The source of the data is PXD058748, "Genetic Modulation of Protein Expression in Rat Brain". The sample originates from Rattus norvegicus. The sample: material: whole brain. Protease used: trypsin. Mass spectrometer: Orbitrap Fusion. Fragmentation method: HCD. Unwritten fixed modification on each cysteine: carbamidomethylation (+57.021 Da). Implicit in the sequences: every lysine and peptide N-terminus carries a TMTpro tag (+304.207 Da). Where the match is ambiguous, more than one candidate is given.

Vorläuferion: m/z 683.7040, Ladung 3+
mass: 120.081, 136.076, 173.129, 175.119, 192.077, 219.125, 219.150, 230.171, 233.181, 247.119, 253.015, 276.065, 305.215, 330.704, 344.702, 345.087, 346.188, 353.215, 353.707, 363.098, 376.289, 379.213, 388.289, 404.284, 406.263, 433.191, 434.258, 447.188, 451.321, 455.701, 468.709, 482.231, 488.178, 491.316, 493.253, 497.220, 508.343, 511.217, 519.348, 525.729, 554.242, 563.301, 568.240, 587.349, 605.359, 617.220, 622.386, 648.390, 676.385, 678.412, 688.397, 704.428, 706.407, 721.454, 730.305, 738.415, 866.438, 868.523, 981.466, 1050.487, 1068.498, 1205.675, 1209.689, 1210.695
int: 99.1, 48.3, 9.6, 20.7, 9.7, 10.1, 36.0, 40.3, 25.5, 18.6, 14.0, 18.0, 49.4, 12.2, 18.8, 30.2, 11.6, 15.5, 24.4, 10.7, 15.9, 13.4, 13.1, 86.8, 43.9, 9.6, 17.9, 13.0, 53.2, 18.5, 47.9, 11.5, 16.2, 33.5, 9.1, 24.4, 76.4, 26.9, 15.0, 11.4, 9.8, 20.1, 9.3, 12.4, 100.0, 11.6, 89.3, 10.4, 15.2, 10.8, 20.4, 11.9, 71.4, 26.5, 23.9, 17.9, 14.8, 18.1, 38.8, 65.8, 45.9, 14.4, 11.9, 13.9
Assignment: VSNTCDSIFVNGK, near certain, 99%
Modifications: only the fixed ones | Precursor error: +2.1 ppm | Share of listed intensity explained: 57% | Bond coverage: 12 of 12 | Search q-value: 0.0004 | Precursor neutral mass: 2048.090 Da
Peak assignments: 605.359 -> b3; 120.081 -> immonium F; 622.386 -> y3; 404.284 -> b1; 508.343 -> y2; 706.407 -> b4; 1050.487 -> b7-H2O; 451.321 -> y1; 305.215 -> cleaved tag; 1068.498 -> b7; 981.466 -> b6; 491.316 -> b2; 345.087 -> internal CDS-H2O; 721.454 -> y4; 688.397 -> b4-H2O; 868.523 -> y5; 276.065 -> internal CD; 376.289 -> a1; 866.438 -> b5; 587.349 -> b3-H2O; 704.428 -> y4-NH3; 678.412 -> a4; 363.098 -> internal CDS